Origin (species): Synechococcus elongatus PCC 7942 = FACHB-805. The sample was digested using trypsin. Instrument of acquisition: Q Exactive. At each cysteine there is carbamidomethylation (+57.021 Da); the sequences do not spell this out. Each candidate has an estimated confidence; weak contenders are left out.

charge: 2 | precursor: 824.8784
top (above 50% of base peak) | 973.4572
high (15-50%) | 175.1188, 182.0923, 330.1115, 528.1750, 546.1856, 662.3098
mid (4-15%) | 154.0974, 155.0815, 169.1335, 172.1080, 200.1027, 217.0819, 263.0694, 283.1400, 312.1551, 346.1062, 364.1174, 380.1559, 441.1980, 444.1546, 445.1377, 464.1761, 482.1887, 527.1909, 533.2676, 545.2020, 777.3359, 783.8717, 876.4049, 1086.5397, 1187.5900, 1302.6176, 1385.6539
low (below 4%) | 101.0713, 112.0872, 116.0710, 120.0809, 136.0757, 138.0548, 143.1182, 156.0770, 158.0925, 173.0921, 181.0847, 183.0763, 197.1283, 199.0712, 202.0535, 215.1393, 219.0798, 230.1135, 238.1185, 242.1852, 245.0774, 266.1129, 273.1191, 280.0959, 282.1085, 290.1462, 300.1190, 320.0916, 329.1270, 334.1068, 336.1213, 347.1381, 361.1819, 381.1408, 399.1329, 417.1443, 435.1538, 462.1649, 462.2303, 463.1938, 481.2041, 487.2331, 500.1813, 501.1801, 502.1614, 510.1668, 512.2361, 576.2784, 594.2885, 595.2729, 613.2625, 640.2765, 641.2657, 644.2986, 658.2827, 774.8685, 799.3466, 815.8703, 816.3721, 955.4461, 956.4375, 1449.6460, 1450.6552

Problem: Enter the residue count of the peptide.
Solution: Its length is 15 residues.

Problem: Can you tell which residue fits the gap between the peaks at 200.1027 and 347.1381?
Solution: Here the gap is 147.0354, a match for methionine (M) with oxidation with its residue mass of 147.0354.

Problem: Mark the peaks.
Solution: a(1) (101.0713); Imm-R-17 (112.0872); AT-18 internal (155.0815); y(1)-17 (158.0925); PV-28 internal (169.1335); a(2) (172.1080); AT internal (173.0921); y(1) (175.1188); b(2)-18 (182.0923); b(2)-17 (183.0763); PV internal (197.1283); DT-18 internal (199.0712); b(2) (200.1027); TL internal (215.1393); DT internal (217.0819); AM[Oxidation] internal (219.0798); DE internal (245.0774); M[Oxidation]D internal (263.0694); y(2)-17 (273.1191); b(3)-64 (283.1400); y(2) (290.1462); PVD internal (312.1551); b(3)-18 (329.1270); b(3)-17 (330.1115); AM[Oxidation]D internal (334.1068); M[Oxidation]DT-18 internal (346.1062); b(3) (347.1381); y(3) (361.1819); M[Oxidation]DT internal (364.1174); AM[Oxidation]DT internal (435.1538); PVDE internal (441.1980); b(4)-18 (444.1546); b(4)-17 (445.1377); b(4) (462.1649); y(4) (462.2303); y(9)^2 (487.2331); PVDEA internal (512.2361); y(5) (533.2676); b(5)-18 (545.2020); b(5)-17 (546.1856); y(6)-18 (644.2986); b(6)-18 (658.2827); y(6) (662.3098); y(7) (777.3359); prec-18^2 (815.8703); prec-18^2 isotope (816.3721); y(8) (876.4049); y(9)-18 (955.4461); y(9)-17 (956.4375); y(9) (973.4572); y(10) (1086.5397); y(11) (1187.5900); y(12) (1302.6176); y(13)-64 (1385.6539); y(13) (1449.6460); y(13) isotope (1450.6552)

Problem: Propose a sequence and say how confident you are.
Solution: QAM[Oxidation]DTLPVDEATADR 99%

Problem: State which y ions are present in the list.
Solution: y1, y2, y3, y4, y5, y6, y7, y8, y9, y10, y11, y12 and y13.

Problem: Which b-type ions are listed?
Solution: b2, b3 and b4.

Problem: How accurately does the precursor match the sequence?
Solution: From the calculated m/z, 824.8778, an error of +0.7 ppm follows.